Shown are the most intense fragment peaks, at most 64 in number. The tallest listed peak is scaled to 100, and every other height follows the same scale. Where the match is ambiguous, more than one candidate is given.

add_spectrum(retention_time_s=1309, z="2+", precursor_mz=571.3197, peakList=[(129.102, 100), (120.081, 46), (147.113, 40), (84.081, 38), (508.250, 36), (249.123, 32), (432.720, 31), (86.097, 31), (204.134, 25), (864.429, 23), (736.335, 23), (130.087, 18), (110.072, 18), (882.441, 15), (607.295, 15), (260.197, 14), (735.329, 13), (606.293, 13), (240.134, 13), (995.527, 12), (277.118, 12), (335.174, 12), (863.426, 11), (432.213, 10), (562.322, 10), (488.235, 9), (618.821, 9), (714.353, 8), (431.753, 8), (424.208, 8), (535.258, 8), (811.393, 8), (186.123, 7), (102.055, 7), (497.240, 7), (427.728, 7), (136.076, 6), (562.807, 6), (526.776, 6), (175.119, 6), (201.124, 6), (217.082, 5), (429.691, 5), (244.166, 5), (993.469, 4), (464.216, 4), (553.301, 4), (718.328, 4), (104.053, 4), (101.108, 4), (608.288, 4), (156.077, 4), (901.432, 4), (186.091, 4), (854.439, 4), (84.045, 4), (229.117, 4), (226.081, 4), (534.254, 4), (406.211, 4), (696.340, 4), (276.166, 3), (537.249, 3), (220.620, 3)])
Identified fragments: 147.113 (y(1) +K) | 260.197 (y(2) +L) | 714.353 (b(6)) | 882.441 (b(8) +PA) | 995.527 (b(9) +L) | 129.102 (y(1)-H2O) | 130.087 (y(1)-NH3) | 226.081 (b(2)-H2O) | 696.340 (b(6)-H2O) | 864.429 (b(8)-H2O) | 432.720 (b(8)-H2O++) | 102.055 (a(1)) | 562.807 (parent-NH3++) | 84.045 (immonium E-H2O) | 84.081 (immonium K-NH3) | 86.097 (immonium L/I) | 101.108 (immonium K)
Top candidate: ENTVRNPALK
Confidence: 90%
Lower-ranked matches: -
PTMs: none; Calculated monoisotopic mass: 1140.6251 Da; Precursor mass error: -0.2 ppm; Intensity explained: 44%; Bonds covered: 3 of 9; Source protein: FAD synthase (FLAD1, Q8NFF5); Residues: 551-560
Further peaks fit a co-eluting peptide: FEKEAAEMGK (2+), giving 204.134 (y(2)) | 277.118 (b(2)) | 335.174 (y(3)) | 464.216 (y(4)) | 534.254 (b(4)) | 535.258 (y(5)) | 606.293 (y(6)) | 735.329 (y(7)) | 863.426 (y(8))

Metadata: The sample derives from Homo sapiens. The study asks which proteins interact with the previously uncharacterised protein CYYR1. HEK293 cells were transfected with GFP-CYYR1 or GFP alone, and lysates were purified on GFP-Trap resin and compared by label-free quantitative proteomics, with five biological replicates per condition. The sample: strain: HEK293; material: cell lysate; extract: GFP-Trap affinity pull-down. The proteins were cleaved with trypsin. The instrument in this experiment was Q Exactive HF-X; ions were fragmented by HCD.